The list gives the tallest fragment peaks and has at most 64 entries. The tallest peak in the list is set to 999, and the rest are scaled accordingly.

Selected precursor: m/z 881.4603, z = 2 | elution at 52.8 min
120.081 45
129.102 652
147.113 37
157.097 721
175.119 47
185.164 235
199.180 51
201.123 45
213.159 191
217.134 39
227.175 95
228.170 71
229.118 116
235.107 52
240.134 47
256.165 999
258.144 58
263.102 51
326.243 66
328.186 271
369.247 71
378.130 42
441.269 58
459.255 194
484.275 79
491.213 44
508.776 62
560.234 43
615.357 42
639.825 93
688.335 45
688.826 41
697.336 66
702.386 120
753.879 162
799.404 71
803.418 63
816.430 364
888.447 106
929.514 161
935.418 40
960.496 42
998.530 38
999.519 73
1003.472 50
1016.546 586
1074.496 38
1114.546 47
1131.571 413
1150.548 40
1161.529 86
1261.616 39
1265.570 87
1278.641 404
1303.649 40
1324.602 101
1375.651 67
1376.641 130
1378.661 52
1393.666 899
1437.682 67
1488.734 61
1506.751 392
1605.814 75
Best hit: [Carbamyl]-IVIDFDSINSRPSQK
Match confidence: 0.99
Theoretical neutral mass: 1760.9057 Da; Share of listed intensity explained: 88%
Annotated peaks: Imm-F (120.081); a1 (129.102); y1 (147.113); b1 (157.097); int VI-CO (185.164); int SI (201.123); int VI (213.159); a2 (228.170); int ID (229.118); int DF-CO (235.107); b2 (256.165); y2-NH3 (258.144); int DF (263.102); int VID (328.186); b3 (369.247); int DFD (378.130); y4 (459.255); b4 (484.275); int IDFD (491.213); y9^2 (508.776); y5 (615.357); y11^2 (639.825); y12-H2O^2 (688.335); y12-NH3^2 (688.826); y12^2 (697.336); y6 (702.386); y13^2 (753.879); y7-NH3 (799.404); y14^2 (803.418); y7 (816.430); y8 (929.514); y9-H2O (998.530); y9-NH3 (999.519); y9 (1016.546); y10-NH3 (1114.546); y10 (1131.571); y11-NH3 (1261.616); y11 (1278.641); b11 (1303.649); y12-H2O (1375.651); y12-NH3 (1376.641); y12 (1393.666); y13-H2O (1488.734); y13 (1506.751); y14 (1605.814)

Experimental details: Sample from Homo sapiens. The sample: clinical group: histologically normal; time: fetal; material: testis; extract: basic reversed-phase peptide fractionation; method: basic reversed-phase fractionation, LTQ Orbitrap Elite; fraction: 26. Proteins were proteolysed with trypsin. The method of fragmentation was HCD.